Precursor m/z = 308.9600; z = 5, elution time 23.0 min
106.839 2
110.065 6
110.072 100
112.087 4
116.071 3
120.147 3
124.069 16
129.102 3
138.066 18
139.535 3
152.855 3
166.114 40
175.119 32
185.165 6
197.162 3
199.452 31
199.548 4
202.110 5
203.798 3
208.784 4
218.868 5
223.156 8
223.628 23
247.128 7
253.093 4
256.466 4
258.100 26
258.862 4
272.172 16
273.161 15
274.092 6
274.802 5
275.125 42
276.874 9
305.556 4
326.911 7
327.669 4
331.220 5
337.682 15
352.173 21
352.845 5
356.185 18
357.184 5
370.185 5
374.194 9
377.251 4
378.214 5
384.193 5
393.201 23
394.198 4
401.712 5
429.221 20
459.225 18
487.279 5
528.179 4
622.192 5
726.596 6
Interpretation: HHVLHDQEVDRR
Est. probability: 0.90
Formula: C64H101N25O20
Calculated mass: 1539.7655 Da
Precursor error: -1.2 ppm
Share of listed intensity explained: 66%
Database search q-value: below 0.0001
Protein: 2-oxoglutarate dehydrogenase-like, mitochondrial (Ogdhl, E9Q7L0)
Residues: 693-704
Organism: Mus musculus
Interpreted peaks:
110.072,imm H
112.087,imm R-NH3
138.066,b2++
166.114,y2++
175.119,y1
208.784,b5+++
223.628,y3++
247.128,b6+++
253.093,internal HD
273.161,y4++
275.125,b2
305.556,p-NH3^5
331.220,y2
337.682,y5++
352.173,y8+++
356.185,b3-H2O
370.185,b6++
374.194,b3
393.201,y6-NH3++
401.712,y6++
429.221,y3-NH3
459.225,y7++
487.279,b4

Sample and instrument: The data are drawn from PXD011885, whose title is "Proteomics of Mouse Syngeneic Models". Sample source (organism): Mus musculus. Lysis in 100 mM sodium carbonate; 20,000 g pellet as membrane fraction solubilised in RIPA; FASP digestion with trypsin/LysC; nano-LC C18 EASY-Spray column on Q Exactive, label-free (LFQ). Sample details: strain: F9; tumor type: teratocarcinoma; extract: membrane-enriched fraction. Peptides were produced with trypsin as the protease. The mass spectrometer used was Q Exactive, with HCD as the fragmentation method.